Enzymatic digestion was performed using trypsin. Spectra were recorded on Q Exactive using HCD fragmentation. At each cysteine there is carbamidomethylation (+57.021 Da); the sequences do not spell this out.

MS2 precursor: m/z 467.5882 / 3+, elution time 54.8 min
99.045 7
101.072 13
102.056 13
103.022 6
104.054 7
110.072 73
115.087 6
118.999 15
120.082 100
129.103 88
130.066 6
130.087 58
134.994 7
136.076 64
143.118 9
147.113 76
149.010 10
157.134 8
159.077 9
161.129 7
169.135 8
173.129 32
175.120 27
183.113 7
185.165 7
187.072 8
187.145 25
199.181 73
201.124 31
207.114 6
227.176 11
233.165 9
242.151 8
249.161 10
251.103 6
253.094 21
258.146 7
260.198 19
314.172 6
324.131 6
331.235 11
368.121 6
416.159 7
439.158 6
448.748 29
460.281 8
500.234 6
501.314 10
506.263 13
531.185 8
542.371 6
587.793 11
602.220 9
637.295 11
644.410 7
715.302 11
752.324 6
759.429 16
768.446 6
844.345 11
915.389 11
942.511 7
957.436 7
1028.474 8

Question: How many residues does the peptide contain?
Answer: It has 12 residues.

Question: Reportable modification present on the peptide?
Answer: None to report.

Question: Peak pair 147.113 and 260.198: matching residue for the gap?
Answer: A residue mass of 113.084, that of leucine or isoleucine (L/I), matches the observed gap of 113.085.

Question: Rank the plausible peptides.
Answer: IIYDHDALEAIK
Posterior probability: 0.99

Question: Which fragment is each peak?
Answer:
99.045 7 n/a
101.072 13 n/a
102.056 13 immonium E
103.022 6 n/a
104.054 7 n/a
110.072 73 immonium H
115.087 6 n/a
118.999 15 n/a
120.082 100 n/a
129.103 88 y_1-H2O
130.066 6 n/a
130.087 58 y_1-NH3
134.994 7 n/a
136.076 64 immonium Y
143.118 9 n/a
147.113 76 y_1
149.010 10 n/a
157.134 8 n/a
159.077 9 int DA-CO
161.129 7 n/a
169.135 8 n/a
173.129 32 n/a
175.120 27 n/a
183.113 7 n/a
185.165 7 n/a
187.072 8 int DA
187.145 25 n/a
199.181 73 a_2
201.124 31 n/a
207.114 6 n/a
227.176 11 b_2
233.165 9 n/a
242.151 8 n/a
249.161 10 n/a
251.103 6 n/a
253.094 21 int DH
258.146 7 n/a
260.198 19 y_2
314.172 6 int ALE
324.131 6 int HDA
331.235 11 y_3
368.121 6 int DHD
416.159 7 int YDH
439.158 6 int DHDA
448.748 29 y_8^2
460.281 8 y_4
500.234 6 n/a
501.314 10 n/a
506.263 13 y_9^2
531.185 8 int YDHD
542.371 6 n/a
587.793 11 y_10^2
602.220 9 n/a
637.295 11 n/a
644.410 7 y_6
715.302 11 n/a
752.324 6 n/a
759.429 16 y_7
768.446 6 n/a
844.345 11 n/a
915.389 11 n/a
942.511 7 n/a
957.436 7 n/a
1028.474 8 n/a